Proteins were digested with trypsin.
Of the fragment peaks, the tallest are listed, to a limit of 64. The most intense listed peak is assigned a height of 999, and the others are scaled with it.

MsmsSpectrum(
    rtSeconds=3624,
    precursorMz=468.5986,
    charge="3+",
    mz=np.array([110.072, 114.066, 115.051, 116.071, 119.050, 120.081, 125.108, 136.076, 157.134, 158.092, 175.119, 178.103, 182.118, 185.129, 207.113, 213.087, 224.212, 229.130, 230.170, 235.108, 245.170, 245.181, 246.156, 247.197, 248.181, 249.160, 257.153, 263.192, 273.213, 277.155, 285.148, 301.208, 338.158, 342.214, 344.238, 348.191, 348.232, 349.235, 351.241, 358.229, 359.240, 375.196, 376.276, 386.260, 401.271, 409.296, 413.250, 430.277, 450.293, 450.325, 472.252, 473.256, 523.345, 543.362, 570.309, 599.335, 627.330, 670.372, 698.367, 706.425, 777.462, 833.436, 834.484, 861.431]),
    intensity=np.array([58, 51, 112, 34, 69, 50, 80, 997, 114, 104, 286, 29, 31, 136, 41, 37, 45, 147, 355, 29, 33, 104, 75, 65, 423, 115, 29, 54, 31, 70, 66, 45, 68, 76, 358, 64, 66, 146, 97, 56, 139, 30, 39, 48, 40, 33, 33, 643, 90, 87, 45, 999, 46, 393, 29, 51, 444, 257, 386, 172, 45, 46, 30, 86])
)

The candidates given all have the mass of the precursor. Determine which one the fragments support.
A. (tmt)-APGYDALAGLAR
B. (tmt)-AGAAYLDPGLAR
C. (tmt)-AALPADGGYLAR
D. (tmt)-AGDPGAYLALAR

Selected: D, (tmt)-AGDPGAYLALAR. b and y ions matched in the spectrum: 4 for A, 5 for B, 4 for C and 15 for D.

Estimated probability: 99%
Interpreted peaks:
imm(Y) 136.076
int(LA-28) 157.134
y1-17 158.092
y1 175.119
int(LA) 185.129
int(AY-28) 207.113
int(DP) 213.087
y2-17 229.130
cleaved tag 230.170
int(AY) 235.108
y2 246.156
int(YL-28) 249.160
a1 273.213
int(YL) 277.155
b1 301.208
y3-17 342.214
int(AYL) 348.191
b2 358.229
y3 359.240
y4-17 413.250
y4 430.277
b3 473.256
y5 543.362
b4 570.309
a5 599.335
b5 627.330
a6 670.372
b6 698.367
y6 706.425
y7 777.462
a7 833.436
y8 834.484
b7 861.431